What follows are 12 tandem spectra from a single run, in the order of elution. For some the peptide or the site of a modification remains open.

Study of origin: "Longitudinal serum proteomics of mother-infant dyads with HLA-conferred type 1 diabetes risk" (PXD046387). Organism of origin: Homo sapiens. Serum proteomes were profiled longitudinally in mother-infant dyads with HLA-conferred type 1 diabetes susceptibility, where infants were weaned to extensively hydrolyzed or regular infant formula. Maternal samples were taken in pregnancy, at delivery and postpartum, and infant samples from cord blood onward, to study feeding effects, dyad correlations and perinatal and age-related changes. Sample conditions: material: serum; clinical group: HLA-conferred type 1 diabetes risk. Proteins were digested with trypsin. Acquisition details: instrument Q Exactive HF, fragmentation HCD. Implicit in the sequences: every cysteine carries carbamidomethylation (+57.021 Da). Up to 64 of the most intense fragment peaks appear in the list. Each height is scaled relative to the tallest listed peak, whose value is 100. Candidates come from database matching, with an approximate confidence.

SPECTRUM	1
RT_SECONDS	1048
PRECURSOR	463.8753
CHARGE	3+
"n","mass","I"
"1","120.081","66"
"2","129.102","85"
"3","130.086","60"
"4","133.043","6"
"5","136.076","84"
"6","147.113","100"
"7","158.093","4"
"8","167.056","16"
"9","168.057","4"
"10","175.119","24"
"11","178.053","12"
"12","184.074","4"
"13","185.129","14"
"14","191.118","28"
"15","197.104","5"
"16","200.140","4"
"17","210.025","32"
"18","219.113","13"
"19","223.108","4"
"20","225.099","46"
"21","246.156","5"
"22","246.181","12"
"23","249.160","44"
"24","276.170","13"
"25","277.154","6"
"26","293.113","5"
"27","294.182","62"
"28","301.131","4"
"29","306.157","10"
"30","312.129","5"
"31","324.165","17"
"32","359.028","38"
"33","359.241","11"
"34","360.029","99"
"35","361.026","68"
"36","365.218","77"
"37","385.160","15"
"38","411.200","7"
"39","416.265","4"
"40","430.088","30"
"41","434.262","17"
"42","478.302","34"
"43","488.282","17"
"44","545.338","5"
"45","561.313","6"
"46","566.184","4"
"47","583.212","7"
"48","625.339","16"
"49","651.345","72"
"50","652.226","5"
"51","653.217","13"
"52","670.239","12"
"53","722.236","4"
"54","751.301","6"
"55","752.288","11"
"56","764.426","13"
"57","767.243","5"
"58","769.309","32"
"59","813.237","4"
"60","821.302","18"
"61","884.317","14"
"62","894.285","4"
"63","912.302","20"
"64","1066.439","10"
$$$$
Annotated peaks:
147.113	y1+ +K
294.182	y2+ +F
365.218	y3+ +A
478.302	y4+ +L
1066.439	y9+
324.165	b3+ +VSH
411.200	b4+ +S
752.288	b7+ +ED(-h2o)D
912.302	b8+ +C
129.102	y1-H2O+
130.086	y1-NH3+
276.170	y2-H2O+
277.154	y2-NH3+
306.157	b3-H2O+
884.317	a8+
312.129	SHS internal
120.081	imm(F)
133.043	imm(C(cam))
Peptide call: VSHSED(-h2o)DCLAFK
How sure: unlikely
Lower-ranked matches: VSHSEDD(-h2o)CLAFK [unlikely]; VSHSE(-h2o)DDCLAFK [unlikely]
From protein: Complement C3 (C3, P01024) | Residues: 1451-1462

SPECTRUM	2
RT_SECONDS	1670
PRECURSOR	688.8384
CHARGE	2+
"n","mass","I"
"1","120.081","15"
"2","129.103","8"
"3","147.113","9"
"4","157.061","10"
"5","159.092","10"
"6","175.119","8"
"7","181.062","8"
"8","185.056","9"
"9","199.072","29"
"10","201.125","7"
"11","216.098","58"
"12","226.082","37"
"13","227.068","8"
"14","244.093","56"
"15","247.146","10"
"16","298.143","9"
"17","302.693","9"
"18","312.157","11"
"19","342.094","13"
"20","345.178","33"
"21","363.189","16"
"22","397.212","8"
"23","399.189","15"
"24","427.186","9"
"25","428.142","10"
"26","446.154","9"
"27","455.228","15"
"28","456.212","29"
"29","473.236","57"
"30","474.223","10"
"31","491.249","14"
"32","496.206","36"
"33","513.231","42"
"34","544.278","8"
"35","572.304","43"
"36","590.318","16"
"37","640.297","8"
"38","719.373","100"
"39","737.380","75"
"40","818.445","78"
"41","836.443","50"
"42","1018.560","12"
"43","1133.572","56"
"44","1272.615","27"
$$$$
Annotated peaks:
147.113	y1+ +K
345.178	y3+ +TD(-h2o)
473.236	y4+ +Q
572.304	y5+ +V
719.373	y6+ +F
818.445	y7+ +V
1018.560	y9+ +SL
1133.572	y10+ +D
244.093	b2+ +NE
446.154	b4+ +DS
129.103	y1-H2O+
455.228	y4-H2O+
456.212	y4-NH3+
226.082	b2-H2O+
227.068	b2-NH3+
342.094	b3-NH3+
428.142	b4-H2O+
640.297	b6-H2O+
216.098	a2+
181.062	TD(-h2o)-H2O internal
199.072	TD(-h2o) internal
201.125	SL internal
247.146	VF internal
120.081	imm(F)
Peptide call: NEDSLVFVQTD(-h2o)K
How sure: possible
Lower-ranked matches: NEDSLVFVQT(-h2o)DK [unlikely]
From protein: Alpha-2-macroglobulin (A2M, P01023) | Residues: 124-135

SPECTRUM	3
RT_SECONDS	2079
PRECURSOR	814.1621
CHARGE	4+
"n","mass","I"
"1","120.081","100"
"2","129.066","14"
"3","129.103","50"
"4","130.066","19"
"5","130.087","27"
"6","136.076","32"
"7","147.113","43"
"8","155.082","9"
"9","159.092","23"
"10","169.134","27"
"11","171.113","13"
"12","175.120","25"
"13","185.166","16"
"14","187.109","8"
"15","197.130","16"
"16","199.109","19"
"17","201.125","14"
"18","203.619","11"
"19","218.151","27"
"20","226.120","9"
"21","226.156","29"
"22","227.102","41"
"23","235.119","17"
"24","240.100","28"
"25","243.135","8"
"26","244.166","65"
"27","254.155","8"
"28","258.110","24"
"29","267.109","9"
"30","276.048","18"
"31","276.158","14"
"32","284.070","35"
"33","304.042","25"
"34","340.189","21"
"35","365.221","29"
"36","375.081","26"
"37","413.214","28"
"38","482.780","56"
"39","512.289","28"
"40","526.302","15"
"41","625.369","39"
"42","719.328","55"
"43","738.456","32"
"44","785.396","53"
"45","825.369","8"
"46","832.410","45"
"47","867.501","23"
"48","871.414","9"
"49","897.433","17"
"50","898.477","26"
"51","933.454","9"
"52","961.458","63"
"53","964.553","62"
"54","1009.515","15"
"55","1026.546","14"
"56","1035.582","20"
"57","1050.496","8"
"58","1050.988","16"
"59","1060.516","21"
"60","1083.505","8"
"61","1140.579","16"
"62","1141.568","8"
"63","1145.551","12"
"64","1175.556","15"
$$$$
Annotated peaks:
147.113	y1+ +K
276.158	y2+ +E
413.214	y3+ +H
526.302	y4+ +L
625.369	y5+ +V
785.396	y6+ +C
898.477	y7+ +L
1026.546	y8+ +Q
1140.579	y9+ +N
1145.551	y19++
897.433	y22+++ +RM(ox)P
235.119	b2+ +HP
129.103	y1-H2O+
130.087	y1-NH3+
130.066	y2-NH3++
1009.515	y8-NH3+
136.076	imm(Y)
Peptide call: HPEAKRM(ox)PCAEDYLSVVLNQLCVLHEK with an M+1 precursor
How sure: likely
Lower-ranked matches: none found

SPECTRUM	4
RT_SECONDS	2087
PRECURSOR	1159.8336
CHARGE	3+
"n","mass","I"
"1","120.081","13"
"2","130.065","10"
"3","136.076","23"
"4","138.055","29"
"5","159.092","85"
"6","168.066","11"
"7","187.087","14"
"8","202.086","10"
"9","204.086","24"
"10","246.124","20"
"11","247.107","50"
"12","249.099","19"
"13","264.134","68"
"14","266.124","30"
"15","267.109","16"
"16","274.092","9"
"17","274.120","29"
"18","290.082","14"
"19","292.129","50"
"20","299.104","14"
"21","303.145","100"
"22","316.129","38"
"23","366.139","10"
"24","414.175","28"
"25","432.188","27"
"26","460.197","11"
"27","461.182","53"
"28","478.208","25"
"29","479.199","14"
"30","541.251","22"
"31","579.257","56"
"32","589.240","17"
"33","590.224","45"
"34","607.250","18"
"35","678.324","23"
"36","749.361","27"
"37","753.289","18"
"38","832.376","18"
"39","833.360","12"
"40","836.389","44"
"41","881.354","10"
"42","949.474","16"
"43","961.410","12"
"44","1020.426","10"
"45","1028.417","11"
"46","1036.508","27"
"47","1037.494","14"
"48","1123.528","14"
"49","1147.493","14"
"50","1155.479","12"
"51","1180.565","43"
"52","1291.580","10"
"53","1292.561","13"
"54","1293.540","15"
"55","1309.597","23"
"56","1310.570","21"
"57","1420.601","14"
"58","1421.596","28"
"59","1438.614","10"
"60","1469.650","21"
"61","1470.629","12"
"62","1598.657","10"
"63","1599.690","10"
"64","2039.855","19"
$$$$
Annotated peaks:
303.145	y2+ +HF
432.188	y3+ +E
579.257	y4+ +F
678.324	y5+ +V
749.361	y6+ +A
836.389	y7+ +S
949.474	y8+ +L
1036.508	y9+ +S
1123.528	y10+ +S
1180.565	y11+ +G
1309.597	y12+ +E
1469.650	y13+ +C
1598.657	y14+ +E
2039.855	y18+
1020.426	y18++
292.129	b2+ +QY
478.208	b3+ +W
607.250	b4+ +E
1310.570	b9+
1438.614	b10+ +Q
414.175	y3-H2O+
1291.580	y12-H2O+
274.120	b2-H2O+
460.197	b3-H2O+
461.182	b3-NH3+
589.240	b4-H2O+
590.224	b4-NH3+
753.289	b5-NH3+
881.354	b6-NH3+
1028.417	b7-NH3+
1155.479	b8-H2O+
1292.561	b9-H2O+
1293.540	b9-NH3+
1420.601	b10-H2O+
1421.596	b10-NH3+
264.134	a2+
249.099	EH-H2O internal
266.124	QH internal
267.109	EH internal
290.082	EC internal
316.129	WE internal
541.251	QFQH internal
120.081	imm(F)
136.076	imm(Y)
159.092	imm(W)
Peptide call: QYWEYQFQHQPSQEECEGSSLSAVFEHF
How sure: confident
Lower-ranked matches: none found
Calculated mass: 3476.4680 Da | Backbone bonds with an ion: 18 of 27 | From protein: Vitronectin (VTN, P04004) | Residues: 278-305

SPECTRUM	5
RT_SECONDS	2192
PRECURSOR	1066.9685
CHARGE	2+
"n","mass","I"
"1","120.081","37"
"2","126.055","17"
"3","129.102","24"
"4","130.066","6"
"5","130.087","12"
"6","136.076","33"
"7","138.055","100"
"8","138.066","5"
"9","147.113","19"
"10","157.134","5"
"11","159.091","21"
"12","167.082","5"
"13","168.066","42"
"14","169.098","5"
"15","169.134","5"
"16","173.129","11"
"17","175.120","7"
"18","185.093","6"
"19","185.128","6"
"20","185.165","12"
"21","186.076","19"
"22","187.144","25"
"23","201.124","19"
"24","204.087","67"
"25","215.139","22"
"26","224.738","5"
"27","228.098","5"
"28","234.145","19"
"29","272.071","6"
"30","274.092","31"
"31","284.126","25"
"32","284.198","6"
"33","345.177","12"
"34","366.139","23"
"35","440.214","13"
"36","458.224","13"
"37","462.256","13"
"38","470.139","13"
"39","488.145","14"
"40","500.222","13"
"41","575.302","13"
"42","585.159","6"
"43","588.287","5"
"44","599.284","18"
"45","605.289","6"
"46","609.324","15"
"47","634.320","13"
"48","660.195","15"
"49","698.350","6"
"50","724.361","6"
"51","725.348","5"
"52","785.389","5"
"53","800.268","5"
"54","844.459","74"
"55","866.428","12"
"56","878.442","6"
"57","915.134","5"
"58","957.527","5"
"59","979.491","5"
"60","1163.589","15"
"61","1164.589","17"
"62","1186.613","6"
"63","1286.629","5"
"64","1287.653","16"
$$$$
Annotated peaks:
147.113	y1+ +K
634.320	y5+
844.459	y7+ +PI
957.527	y8+ +I
1186.613	y10+ +ND
1287.653	y11+ +T
272.071	b2+ +(pyro)-EC
488.145	b4+ +DT
660.195	b6+ +DG
129.102	y1-H2O+
130.087	y1-NH3+
470.139	b4-H2O+
585.159	b5-H2O+
440.214	NDIP internal
599.284	PICEV internal
698.350	PICEVV internal
159.091	imm(W)
Peptide call: (pyro)-ECDTDGWTNDIPICEVVK
How sure: likely
Lower-ranked matches: none found

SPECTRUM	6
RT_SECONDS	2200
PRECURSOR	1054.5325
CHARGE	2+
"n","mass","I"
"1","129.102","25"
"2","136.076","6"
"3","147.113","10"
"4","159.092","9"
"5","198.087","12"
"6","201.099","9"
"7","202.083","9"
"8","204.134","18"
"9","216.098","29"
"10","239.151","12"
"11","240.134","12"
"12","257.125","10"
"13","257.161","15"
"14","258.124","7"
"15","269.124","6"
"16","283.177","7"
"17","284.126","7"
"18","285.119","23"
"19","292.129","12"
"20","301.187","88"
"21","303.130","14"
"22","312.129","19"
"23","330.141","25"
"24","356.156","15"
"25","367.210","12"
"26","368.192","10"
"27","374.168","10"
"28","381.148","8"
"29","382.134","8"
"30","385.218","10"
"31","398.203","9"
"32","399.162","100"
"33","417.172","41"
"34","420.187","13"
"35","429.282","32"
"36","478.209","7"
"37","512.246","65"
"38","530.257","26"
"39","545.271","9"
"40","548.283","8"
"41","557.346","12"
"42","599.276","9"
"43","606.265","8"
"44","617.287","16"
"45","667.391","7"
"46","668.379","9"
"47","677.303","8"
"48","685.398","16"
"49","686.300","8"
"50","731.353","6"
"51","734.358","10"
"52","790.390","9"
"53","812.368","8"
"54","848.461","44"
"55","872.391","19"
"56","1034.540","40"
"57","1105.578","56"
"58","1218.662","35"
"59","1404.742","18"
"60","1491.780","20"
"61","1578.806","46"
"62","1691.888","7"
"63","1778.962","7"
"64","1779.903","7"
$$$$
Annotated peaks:
147.113	y1+ +K
204.134	y2+ +G
301.187	y3+ +P
429.282	y4+ +K
557.346	y5+ +Q
685.398	y6+ +Q
848.461	y7+ +Y
1034.540	y8+ +W
1105.578	y9+ +A
1218.662	y10+ +L
1404.742	y11+ +W
1491.780	y12+ +S
1578.806	y13+ +S
1691.888	y14+ +I
202.083	b2+ +(carb)-AS
330.141	b3+ +Q
417.172	b4+ +S
530.257	b5+ +I
617.287	b6+ +S
129.102	y1-H2O+
283.177	y3-H2O+
668.379	y6-NH3+
312.129	b3-H2O+
399.162	b4-H2O+
512.246	b5-H2O+
599.276	b6-H2O+
872.391	b8-H2O+
198.087	SQ-H2O internal
216.098	SQ internal
257.125	QQ internal
257.161	QK internal
258.124	AW internal
285.119	SQS-H2O internal
292.129	YQ internal
303.130	SQS internal
385.218	QQK internal
420.187	YQQ internal
478.209	WYQ internal
548.283	YQQK internal
606.265	WYQQ internal
136.076	imm(Y)
159.092	imm(W)
Peptide call: (carb)-ASQSISSWLAWYQQKPGK
How sure: probable
Lower-ranked matches: none found
Calculated mass: 2107.0487 Da | Backbone bonds with an ion: 16 of 17 | From protein: Immunoglobulin kappa variable 1-5 (IGKV1-5, P01602) | Residues: 47-64

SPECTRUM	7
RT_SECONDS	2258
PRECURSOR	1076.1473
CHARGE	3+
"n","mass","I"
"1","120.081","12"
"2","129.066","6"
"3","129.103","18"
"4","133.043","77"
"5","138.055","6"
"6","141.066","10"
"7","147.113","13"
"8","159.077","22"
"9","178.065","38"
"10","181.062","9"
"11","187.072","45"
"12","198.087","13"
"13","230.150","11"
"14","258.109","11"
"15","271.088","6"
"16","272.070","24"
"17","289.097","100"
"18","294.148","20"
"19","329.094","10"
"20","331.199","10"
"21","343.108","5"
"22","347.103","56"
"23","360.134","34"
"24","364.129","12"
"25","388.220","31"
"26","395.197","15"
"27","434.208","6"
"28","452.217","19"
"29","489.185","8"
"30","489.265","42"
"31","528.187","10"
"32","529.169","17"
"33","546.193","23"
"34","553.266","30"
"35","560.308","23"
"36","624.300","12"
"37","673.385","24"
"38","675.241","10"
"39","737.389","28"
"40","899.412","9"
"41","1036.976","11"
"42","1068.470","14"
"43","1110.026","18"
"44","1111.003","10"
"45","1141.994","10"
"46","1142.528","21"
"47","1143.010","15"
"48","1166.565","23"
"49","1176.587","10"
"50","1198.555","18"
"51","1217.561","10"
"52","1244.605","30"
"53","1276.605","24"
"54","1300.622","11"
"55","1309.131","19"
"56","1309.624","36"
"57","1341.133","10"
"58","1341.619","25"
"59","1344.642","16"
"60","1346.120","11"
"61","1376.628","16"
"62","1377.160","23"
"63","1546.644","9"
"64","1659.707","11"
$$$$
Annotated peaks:
147.113	y1+ +K
294.148	y2+ +M(ox)
395.197	y3+ +T
452.217	y4+ +G
553.266	y5+ +T
624.300	y6+ +A
737.389	y7+ +L
1217.561	y10+ +FW(diox)D
1068.470	y17++
1198.555	y19++ +LF
1276.605	y21++ +GV
1341.133	y22++ +E
1376.628	y23++ +A
187.072	b2+ +GE
347.103	b3+ +C
546.193	b5+ +QA
675.241	b6+ +E
129.103	y1-H2O+
230.150	y2-CH4SO+
331.199	y3-CH4SO+
388.220	y4-CH4SO+
434.208	y4-H2O+
489.265	y5-CH4SO+
560.308	y6-CH4SO+
673.385	y7-CH4SO+
1244.605	y21-CH4SO++
1309.131	y22-CH4SO++
1344.642	y23-CH4SO++
329.094	b3-H2O+
528.187	b5-H2O+
529.169	b5-NH3+
159.077	a2+
258.109	AEG internal
360.134	CQA internal
120.081	imm(F)
133.043	imm(C(cam))
1309.624	y22-CH4SO++ isotope
Peptide call: GECQAEGVLFFQGDREWFW(diox)DLATGTM(ox)K
How sure: likely
Lower-ranked matches: none found

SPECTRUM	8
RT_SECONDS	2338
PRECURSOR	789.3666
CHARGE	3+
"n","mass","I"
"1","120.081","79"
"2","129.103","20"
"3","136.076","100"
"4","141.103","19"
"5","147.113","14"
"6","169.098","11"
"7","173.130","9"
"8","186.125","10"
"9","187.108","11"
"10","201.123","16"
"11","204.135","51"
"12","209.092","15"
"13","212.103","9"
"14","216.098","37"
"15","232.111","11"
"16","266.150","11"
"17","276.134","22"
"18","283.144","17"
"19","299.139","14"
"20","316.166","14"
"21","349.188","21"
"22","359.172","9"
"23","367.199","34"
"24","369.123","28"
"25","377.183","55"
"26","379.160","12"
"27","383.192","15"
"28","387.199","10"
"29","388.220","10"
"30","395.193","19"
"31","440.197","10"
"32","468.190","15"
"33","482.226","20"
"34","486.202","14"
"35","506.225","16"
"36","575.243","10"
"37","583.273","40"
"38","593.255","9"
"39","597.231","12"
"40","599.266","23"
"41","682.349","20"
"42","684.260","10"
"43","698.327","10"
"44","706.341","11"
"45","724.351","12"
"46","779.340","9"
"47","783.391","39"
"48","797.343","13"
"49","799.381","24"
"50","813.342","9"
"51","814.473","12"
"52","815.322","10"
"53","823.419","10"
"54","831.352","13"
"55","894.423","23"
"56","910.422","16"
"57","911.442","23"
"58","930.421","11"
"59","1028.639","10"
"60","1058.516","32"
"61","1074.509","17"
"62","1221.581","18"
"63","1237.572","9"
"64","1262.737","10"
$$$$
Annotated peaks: no assignments
Peptide call: not identified

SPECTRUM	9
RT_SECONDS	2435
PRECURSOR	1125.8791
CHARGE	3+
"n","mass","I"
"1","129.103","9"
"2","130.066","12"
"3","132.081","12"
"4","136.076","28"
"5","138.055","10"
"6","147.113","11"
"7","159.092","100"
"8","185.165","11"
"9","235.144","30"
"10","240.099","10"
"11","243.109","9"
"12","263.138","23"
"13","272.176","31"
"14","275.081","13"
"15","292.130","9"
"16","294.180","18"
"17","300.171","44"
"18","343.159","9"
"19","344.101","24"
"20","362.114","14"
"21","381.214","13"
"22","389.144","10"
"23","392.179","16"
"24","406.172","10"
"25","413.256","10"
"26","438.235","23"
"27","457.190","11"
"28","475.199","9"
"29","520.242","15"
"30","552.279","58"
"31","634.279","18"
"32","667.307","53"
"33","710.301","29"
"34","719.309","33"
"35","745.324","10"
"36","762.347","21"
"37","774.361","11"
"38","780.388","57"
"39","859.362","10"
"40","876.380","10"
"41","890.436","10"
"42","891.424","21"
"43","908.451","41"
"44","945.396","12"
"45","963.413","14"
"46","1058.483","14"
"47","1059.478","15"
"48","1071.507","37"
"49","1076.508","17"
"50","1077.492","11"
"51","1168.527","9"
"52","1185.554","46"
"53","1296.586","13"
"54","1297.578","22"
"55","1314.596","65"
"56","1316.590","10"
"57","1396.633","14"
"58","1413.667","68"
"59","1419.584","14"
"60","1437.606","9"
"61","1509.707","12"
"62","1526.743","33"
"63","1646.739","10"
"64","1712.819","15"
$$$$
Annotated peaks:
147.113	y1+ +K
294.180	y2+ +F
381.214	y3+ +S
438.235	y4+ +G
552.279	y5+ +N
667.307	y6+ +D
780.388	y7+ +L
908.451	y8+ +Q
1071.507	y9+ +Y
1185.554	y10+ +N
1314.596	y11+ +E
1413.667	y12+ +V
1526.743	y13+ +L
1712.819	y14+ +W
263.138	b2+ +YV
392.179	b3+ +E
520.242	b4+ +Q
634.279	b5+ +N
762.347	b6+ +Q
876.380	b7+ +N
963.413	b8+ +S
1076.508	b9+ +I
1437.606	b12+ +CNS
129.103	y1-H2O+
890.436	y8-H2O+
891.424	y8-NH3+
1168.527	y10-NH3+
1296.586	y11-H2O+
1297.578	y11-NH3+
1396.633	y12-NH3+
1509.707	y13-NH3+
745.324	b6-NH3+
859.362	b7-NH3+
945.396	b8-H2O+
1058.483	b9-H2O+
1059.478	b9-NH3+
1419.584	b12-H2O+
1646.739	b14-NH3+
235.144	a2+
243.109	QN internal
272.176	LW-CO internal
275.081	CN internal
292.130	YQ internal
300.171	LW internal
343.159	VEN internal
344.101	CNS-H2O internal
362.114	CNS internal
406.172	NYQ internal
413.256	LLW internal
475.199	NSIC internal
136.076	imm(Y)
159.092	imm(W)
Peptide call: YVEQNQNSICNSLLWLVENYQLDNGSFK
How sure: probable
Lower-ranked matches: none found
Calculated mass: 3374.5878 Da | Backbone bonds with an ion: 23 of 27 | From protein: Complement C5 (C5, P01031) | Residues: 1092-1119

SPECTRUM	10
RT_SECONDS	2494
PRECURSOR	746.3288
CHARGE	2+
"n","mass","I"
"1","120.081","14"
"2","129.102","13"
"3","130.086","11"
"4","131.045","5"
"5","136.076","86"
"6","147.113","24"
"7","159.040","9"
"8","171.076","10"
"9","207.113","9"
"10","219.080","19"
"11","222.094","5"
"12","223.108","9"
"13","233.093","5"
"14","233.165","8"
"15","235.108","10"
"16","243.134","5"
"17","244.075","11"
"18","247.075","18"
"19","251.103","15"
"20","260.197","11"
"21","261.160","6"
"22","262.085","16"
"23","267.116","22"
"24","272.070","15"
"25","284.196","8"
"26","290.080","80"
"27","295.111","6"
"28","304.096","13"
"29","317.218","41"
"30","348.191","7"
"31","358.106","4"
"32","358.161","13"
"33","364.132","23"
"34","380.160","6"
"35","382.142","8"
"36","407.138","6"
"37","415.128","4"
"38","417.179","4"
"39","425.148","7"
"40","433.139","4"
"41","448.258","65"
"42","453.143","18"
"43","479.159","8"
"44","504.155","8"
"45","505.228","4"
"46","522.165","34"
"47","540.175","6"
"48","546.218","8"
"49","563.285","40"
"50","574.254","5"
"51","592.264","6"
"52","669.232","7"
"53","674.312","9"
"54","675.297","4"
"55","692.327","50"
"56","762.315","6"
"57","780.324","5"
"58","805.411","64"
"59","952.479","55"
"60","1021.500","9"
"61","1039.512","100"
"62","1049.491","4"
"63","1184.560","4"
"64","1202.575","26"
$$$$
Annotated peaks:
147.113	y1+ +K
260.197	y2+ +L
317.218	y3+ +G
448.258	y4+ +M
563.285	y5+ +D
692.327	y6+ +E
805.411	y7+ +L
952.479	y8+ +F
1039.512	y9+ +S
1202.575	y10+ +Y
159.040	b1+ +(carb)-D
290.080	b2+ +M
453.143	b3+ +Y
540.175	b4+ +S
129.102	y1-H2O+
130.086	y1-NH3+
674.312	y6-H2O+
675.297	y6-NH3+
1021.500	y9-H2O+
1184.560	y10-H2O+
272.070	b2-H2O+
522.165	b4-H2O+
669.232	b5-H2O+
131.045	a1+
262.085	a2+
425.148	a3+
207.113	SF-CO internal
219.080	DM-CO internal
223.108	YS-CO internal
233.093	YS-H2O internal
233.165	FL-CO internal
235.108	SF internal
243.134	LE internal
247.075	DM internal
251.103	YS internal
261.160	FL internal
267.116	MY-CO internal
295.111	MY internal
304.096	DMG internal
348.191	SFL internal
358.161	LED internal
364.132	MYS-H2O internal
382.142	MYS internal
417.179	DMGL internal
433.139	EDMG internal
505.228	FLED internal
120.081	imm(F)
136.076	imm(Y)
Peptide call: (carb)-DMYSFLEDMGLK
How sure: probable
Lower-ranked matches: none found
Calculated mass: 1490.6422 Da | Backbone bonds with an ion: 11 of 11 | From protein: Alpha-2-macroglobulin (A2M, P01023) | Residues: 665-676

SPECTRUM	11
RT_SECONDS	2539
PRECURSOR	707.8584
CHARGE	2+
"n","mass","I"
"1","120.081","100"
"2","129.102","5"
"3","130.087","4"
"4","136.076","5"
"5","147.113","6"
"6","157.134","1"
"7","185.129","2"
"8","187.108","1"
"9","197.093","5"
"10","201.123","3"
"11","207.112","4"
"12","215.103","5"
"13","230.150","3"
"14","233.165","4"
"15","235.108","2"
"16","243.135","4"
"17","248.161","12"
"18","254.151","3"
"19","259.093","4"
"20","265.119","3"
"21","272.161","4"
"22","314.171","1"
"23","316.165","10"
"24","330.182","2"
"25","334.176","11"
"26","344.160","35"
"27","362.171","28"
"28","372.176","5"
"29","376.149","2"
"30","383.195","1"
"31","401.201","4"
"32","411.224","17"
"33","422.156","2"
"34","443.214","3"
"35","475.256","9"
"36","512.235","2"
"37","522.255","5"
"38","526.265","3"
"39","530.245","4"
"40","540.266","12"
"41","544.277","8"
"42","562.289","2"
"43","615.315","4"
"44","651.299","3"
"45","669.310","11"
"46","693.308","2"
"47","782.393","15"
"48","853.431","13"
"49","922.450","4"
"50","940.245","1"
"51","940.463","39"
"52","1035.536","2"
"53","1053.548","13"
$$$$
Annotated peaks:
147.113	y1+ +K
248.161	y2+ +T
411.224	y3+ +Y
540.266	y4+ +E
669.310	y5+ +E
782.393	y6+ +L
853.431	y7+ +A
940.463	y8+ +S
1053.548	y9+ +L
215.103	b2+ +(fo)-VS
362.171	b3+ +F
475.256	b4+ +L
562.289	b5+ +S
129.102	y1-H2O+
130.087	y1-NH3+
230.150	y2-H2O+
522.255	y4-H2O+
651.299	y5-H2O+
922.450	y8-H2O+
1035.536	y9-H2O+
197.093	b2-H2O+
344.160	b3-H2O+
544.277	b5-H2O+
615.315	b6-H2O+
187.108	a2+
334.176	a3+
157.134	AL-CO internal
185.129	AL internal
201.123	LS internal
207.112	SF-CO internal
235.108	SF internal
243.135	LE internal
254.151	LSA-H2O internal
259.093	EE internal
265.119	YT internal
272.161	LSA internal
314.171	ALE internal
372.176	LEE internal
401.201	SALE internal
422.156	EEY internal
443.214	ALEE internal
120.081	imm(F)
136.076	imm(Y)
Peptide call: (fo)-VSFLSALEEYTK
How sure: likely
Lower-ranked matches: VS(fo)FLSALEEYTK [unlikely]
From protein: Apolipoprotein A-I (APOA1, P02647) | Residues: 251-262

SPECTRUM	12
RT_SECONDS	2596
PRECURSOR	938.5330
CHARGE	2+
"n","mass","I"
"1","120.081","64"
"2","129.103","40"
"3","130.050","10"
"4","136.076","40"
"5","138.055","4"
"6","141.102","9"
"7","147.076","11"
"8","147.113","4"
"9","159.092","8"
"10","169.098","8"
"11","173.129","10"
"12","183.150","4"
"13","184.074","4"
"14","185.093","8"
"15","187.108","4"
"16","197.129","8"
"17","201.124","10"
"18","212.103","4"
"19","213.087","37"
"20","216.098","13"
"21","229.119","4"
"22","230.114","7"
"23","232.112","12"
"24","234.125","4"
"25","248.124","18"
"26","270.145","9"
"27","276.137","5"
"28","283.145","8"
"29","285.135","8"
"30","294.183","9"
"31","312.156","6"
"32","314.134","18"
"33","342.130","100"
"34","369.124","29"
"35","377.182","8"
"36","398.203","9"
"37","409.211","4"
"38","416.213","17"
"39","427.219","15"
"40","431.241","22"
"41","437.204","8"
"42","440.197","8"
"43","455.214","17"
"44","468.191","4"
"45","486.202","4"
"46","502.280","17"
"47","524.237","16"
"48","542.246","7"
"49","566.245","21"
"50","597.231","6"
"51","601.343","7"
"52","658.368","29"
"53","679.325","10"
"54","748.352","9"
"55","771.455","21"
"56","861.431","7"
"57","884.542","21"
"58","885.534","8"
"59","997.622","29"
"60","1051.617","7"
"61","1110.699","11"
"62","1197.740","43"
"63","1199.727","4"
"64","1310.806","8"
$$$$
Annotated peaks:
147.113	y1+ +K
294.183	y2+ +F
431.241	y3+ +H
502.280	y4+ +A
601.343	y5+ +V
658.368	y6+ +G
771.455	y7+ +L
884.542	y8+ +L
997.622	y9+ +L
1110.699	y10+ +I
1197.740	y11+ +S
1310.806	y12+ +I
455.214	b4+
566.245	b5+ +E(-h2o)
679.325	b6+ +I
129.103	y1-H2O+
437.204	b4-H2O+
748.352	b7-H2O+
861.431	b8-H2O+
427.219	a4+
312.156	E(-h2o)IS internal
524.237	PDE(-h2o)IS internal
120.081	imm(F)
Peptide call: EIPDE(-h2o)ISILLLGVAHFK
How sure: likely
Lower-ranked matches: EIPD(-h2o)EISILLLGVAHFK [unlikely]
From protein: Pigment epithelium-derived factor (SERPINF1, P36955) | Residues: 198-214